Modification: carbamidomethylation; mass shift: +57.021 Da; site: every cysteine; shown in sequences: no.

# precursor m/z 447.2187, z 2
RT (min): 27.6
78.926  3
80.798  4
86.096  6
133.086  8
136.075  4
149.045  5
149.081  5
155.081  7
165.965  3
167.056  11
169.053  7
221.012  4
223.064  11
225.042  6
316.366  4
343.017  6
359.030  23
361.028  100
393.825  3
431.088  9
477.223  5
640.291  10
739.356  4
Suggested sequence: GPVYGMNR (very likely, 90%)
Formula: C38H60N12O11S
Monoisotopic mass: 892.4225 Da
Precursor error: +0.4 ppm
Matched intensity: 12%
Bond coverage: 3 of 7
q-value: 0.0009
Protein: E3 SUMO-protein ligase RanBP2 (RANBP2, P49792)
Location: 900-907
Organism: Homo sapiens
Measured neutral mass: 892.423 Da
What each peak is:
78.926  3 <?>
80.798  4 <?>
86.096  6 <?>
133.086  8 <?>
136.075  4 <Imm-Y>
149.045  5 <?>
149.081  5 <?>
155.081  7 <b2>
165.965  3 <?>
167.056  11 <?>
169.053  7 <?>
221.012  4 <?>
223.064  11 <?>
225.042  6 <?>
316.366  4 <?>
343.017  6 <?>
359.030  23 <?>
361.028  100 <?>
393.825  3 <?>
431.088  9 <?>
477.223  5 <y4>
640.291  10 <y5>
739.356  4 <y6>

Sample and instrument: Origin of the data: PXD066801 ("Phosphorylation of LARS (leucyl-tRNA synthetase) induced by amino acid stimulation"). Biological source: Homo sapiens. Sample details: strain: HEK293T; material: cells; genotype: overexpression of FLAG-tagged LARS; extract: anti-FLAG affinity purification, in-gel digest of LARS band. Cleavage enzyme: trypsin. Spectra from Orbitrap Eclipse.